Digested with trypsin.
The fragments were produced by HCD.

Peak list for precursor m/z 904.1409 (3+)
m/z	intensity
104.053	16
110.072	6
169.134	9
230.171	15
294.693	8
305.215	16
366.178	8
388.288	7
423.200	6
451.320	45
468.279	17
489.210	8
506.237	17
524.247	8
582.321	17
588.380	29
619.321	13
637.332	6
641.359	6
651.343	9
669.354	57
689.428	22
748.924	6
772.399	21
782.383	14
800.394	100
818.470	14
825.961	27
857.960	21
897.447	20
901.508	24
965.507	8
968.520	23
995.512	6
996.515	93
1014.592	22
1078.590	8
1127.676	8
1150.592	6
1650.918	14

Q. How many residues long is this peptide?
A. It contains 19 residues.

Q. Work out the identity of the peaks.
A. b4 = 800.394, b6 = 996.515, b3 = 669.354, y1 = 451.320, y2 = 588.380, y13-CH4SO^2+ = 825.961, y5-CH4SO = 901.508, a6 = 968.520, y3 = 689.428, y6-CH4SO = 1014.592, a4 = 772.399, y13^2+ = 857.960, b5 = 897.447, b1 = 468.279, b2 = 582.321, imm M = 104.053, tag ion = 305.215, b4-H2O = 782.383, y13-CH4SO = 1650.918, y4 = 818.470, b3-H2O = 651.343, y6 = 1078.590, y5 = 965.507, int. PGPNGT = 524.247, int. PGPN = 366.178, y2^2+ = 294.693, y7-CH4SO = 1127.676, a3 = 641.359, b8 = 1150.592, int. PGPNG = 423.200, imm H = 110.072

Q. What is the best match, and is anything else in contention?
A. [TMTpro]-YNSMPVPGPNGTILM[Oxidation]ETHK[TMTpro] (strong, 90%)